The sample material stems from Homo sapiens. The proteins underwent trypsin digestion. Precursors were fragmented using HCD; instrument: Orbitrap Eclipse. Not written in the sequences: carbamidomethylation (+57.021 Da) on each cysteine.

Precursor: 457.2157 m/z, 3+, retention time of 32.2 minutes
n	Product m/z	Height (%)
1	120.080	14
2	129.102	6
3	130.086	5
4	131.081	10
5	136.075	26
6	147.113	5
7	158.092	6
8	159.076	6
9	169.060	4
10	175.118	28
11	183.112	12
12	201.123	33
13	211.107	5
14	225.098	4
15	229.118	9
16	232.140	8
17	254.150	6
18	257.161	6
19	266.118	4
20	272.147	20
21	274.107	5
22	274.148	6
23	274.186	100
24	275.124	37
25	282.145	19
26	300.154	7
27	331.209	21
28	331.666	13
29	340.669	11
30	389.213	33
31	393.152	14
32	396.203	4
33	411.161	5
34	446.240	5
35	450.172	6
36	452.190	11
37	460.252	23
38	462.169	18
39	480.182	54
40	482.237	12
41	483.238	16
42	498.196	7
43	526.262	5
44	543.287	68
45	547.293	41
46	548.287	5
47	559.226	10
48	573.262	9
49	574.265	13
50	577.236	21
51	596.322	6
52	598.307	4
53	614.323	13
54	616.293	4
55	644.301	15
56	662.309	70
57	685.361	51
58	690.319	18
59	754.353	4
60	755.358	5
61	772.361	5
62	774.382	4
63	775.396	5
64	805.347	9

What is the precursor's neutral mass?
1368.625 Da, from (m/z − 1.00728) × 3.

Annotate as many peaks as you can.
274.186: y2, 662.309: y6, 480.182: b5-H2O, 547.293: y5, 389.213: y3, 175.118: y1, 460.252: y4, 577.236: b6-H2O, 690.319: b7-H2O, 644.301: y6-H2O, 393.152: b4-H2O, 805.347: b8-H2O, 498.196: b5, 159.076: a2, 158.092: y1-NH3, 274.148: y5++, 257.161: y2-NH3, 411.161: b4, 274.107: b3, 775.396: y7, 225.098: int. SH, 169.060: b2-H2O

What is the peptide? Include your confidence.
1. EGSHSPLDSADVR, confident
Probable second peptide in the scan: EVAAPDVGR, 2+, precursor 457.24. Ions: 229.118: b2, 232.140: y2, 300.154: b3, 331.209: y3, 543.287: y5, 614.323: y6, 685.361: y7